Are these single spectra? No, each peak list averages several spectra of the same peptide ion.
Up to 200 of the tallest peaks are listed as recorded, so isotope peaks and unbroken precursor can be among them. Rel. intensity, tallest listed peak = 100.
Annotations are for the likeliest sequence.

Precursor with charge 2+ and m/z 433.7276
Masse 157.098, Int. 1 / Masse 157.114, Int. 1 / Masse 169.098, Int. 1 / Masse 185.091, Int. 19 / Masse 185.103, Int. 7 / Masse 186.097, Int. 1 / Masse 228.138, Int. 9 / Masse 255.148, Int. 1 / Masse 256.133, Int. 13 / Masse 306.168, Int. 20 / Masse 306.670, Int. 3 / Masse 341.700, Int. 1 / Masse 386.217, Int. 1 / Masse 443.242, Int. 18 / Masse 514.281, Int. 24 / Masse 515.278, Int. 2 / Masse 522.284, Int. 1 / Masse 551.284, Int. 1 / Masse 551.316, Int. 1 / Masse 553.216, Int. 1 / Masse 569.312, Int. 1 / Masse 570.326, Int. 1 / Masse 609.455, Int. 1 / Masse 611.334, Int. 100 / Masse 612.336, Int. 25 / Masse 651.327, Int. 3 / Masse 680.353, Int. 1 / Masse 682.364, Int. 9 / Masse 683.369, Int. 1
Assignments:
y7	611.33
y7 13C	612.34
y6	514.28
y7²⁺	306.17
b2	185.09
y5	443.24
b3	256.13
y8	682.36
a3	228.14
y7²⁺ 13C	306.67
y6 13C	515.28
a2	157.10
internal-AP	169.10
b2 13C	186.10
y4	386.22
y1-H2O	157.11
y2-NH3	255.15
y8 13C	683.37
Possible peptides:
- (+42.01)-AAAPAGGGPR (secure)
Modified residues: acetylation on the N-terminus; Molecular formula: C36H59N13O12; Monoisotopic mass: 865.4406 Da; Explained intensity: 94%; Backbone bonds with an ion: 5 of 9; Order taken from the database: A1-A2, G7-R10

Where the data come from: This one is from Zea mays. Fragmentation used: CID.